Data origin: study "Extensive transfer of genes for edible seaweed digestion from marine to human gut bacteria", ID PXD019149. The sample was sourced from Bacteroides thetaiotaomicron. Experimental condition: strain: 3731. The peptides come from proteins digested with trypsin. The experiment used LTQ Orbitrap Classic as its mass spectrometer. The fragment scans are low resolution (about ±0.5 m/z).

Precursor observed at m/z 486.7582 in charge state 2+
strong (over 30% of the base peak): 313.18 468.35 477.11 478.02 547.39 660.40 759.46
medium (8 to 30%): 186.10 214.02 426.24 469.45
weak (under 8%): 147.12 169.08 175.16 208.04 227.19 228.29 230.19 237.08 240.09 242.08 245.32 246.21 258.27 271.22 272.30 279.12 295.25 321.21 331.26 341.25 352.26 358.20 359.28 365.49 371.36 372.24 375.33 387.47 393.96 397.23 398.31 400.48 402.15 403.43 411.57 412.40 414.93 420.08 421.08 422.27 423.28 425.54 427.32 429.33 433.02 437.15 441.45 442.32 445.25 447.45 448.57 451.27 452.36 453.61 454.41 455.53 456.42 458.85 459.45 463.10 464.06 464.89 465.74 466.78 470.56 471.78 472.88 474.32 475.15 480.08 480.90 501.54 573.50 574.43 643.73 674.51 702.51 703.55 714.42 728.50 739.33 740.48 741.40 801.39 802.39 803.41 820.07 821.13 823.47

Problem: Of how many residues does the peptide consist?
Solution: Peptide length = 9 residues.

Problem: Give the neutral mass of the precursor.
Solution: 971.502 Da = 2 × (m/z − 1.00728).

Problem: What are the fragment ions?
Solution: 375.33: y_3 +NNK, 547.39: y_5 +GD, 660.40: y_6 +I, 759.46: y_7 +V, 214.02: b_2 +NV, 313.18: b_3 +V, 426.24: b_4 +I, 358.20: y_3-NH3, 741.40: y_7-H2O, 295.25: b_3-H2O, 186.10: a_2, 427.32: b_4 isotope

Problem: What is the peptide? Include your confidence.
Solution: NVVIGDNNK [near certain]

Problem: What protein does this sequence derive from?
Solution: Acyl-[acyl-carrier-protein]--UDP-N-acetylglucosamine O-acyltransferase (BT_4205, Q8A016), residues 29 to 37.

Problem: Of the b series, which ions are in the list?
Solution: b2, b3 and b4.